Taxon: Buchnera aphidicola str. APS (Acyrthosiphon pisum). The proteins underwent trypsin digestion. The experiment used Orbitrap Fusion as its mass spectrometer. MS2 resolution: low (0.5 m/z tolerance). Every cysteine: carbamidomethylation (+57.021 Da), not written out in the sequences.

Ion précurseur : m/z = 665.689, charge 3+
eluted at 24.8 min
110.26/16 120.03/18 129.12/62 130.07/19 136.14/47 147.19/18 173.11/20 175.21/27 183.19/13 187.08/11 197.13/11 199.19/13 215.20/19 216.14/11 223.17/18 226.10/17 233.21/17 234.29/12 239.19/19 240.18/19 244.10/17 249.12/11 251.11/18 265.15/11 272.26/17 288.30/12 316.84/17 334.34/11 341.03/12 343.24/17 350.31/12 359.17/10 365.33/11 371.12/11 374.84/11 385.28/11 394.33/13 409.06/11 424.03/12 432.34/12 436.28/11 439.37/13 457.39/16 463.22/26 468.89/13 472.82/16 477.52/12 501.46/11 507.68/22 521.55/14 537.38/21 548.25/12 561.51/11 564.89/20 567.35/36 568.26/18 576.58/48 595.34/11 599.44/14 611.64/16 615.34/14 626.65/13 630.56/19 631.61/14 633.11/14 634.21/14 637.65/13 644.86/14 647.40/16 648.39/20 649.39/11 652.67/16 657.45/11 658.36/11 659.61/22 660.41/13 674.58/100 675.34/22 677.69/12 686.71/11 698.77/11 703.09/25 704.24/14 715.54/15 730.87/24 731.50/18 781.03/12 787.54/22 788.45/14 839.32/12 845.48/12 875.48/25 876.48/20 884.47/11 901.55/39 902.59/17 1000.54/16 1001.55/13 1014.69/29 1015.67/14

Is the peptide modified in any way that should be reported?
None.

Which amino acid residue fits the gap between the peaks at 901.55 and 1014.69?
A difference of 113.14 is observed; it matches leucine or isoleucine (L/I), residue mass 113.08.

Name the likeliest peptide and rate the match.
YDQKIPVHINHINTFR
Certainty: 95%

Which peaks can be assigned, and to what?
{"674.58": "y11²⁺", "576.58": "y9²⁺", "136.14": "Imm-Y", "901.55": "y7", "567.35": "y9-H2O²⁺ or y14-H2O³⁺", "1014.69": "y8", "175.21": "y1", "787.54": "y6", "537.38": "y4", "648.39": "b5", "902.59": "y7 13C", "1015.67": "y8 13C", "788.45": "y6 13C", "649.39": "b5 13C"}

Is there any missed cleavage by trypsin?
After K4; 1 in total.

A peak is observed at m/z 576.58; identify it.
m/z: 576.58 | Ion: y9²⁺ | Description: the last 9 residues (HINHINTFR), charge 2+